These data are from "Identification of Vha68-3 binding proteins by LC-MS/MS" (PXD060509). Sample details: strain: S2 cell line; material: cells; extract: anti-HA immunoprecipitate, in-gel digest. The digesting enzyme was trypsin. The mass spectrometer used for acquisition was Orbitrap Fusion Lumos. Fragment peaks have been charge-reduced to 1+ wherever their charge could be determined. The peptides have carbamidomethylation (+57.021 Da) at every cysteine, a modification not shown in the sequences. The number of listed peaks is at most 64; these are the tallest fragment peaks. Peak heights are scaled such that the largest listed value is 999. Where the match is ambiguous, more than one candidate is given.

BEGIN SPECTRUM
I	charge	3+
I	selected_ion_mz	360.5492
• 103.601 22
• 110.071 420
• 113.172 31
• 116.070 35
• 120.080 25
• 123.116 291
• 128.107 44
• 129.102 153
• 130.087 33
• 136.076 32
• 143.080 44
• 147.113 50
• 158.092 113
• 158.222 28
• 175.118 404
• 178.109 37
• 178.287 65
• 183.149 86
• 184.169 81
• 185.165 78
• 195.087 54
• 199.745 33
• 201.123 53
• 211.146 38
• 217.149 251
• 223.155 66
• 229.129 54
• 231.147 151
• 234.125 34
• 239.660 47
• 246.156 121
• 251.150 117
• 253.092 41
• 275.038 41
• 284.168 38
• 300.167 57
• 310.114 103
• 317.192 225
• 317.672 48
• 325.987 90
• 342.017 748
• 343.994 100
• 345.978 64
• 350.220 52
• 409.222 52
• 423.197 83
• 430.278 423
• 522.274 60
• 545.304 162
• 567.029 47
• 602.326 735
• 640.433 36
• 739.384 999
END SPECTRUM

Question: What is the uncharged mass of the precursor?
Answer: 1078.626 Da, the result of (m/z minus 1.00728) times 3.

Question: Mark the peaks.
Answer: 175.118: y1+, 246.156: y2+, 317.192: y3+, 430.278: y4+, 545.304: y5+, 602.326: y6+, 739.384: y7+, 239.660: b4++, 158.092: y1-NH3+, 229.129: y2-NH3+, 300.167: y3-NH3+, 211.146: b2-NH3+, 231.147: b4-NH3++, 143.080: AA internal, 195.087: HG internal, 223.155: LH-CO internal, 251.150: LH internal, 310.114: HGD internal, 350.220: VLH internal, 423.197: LHGD internal, 110.071: imm. H

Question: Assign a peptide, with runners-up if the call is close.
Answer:
1. KVLHGDLAAR (almost certain, 99%)

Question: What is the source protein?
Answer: PDGF- and VEGF-receptor related, isoform J (Pvr, E1JHB7), residues 1192 to 1201; it is shared, with other genes numbering 1.

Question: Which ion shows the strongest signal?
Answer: What appears at m/z 739.384 is y7+, namely the last 7 residues (HGDLAAR), charge 1+.

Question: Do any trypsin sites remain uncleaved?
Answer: Yes, 1: after K1.

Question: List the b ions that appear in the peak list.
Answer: b4.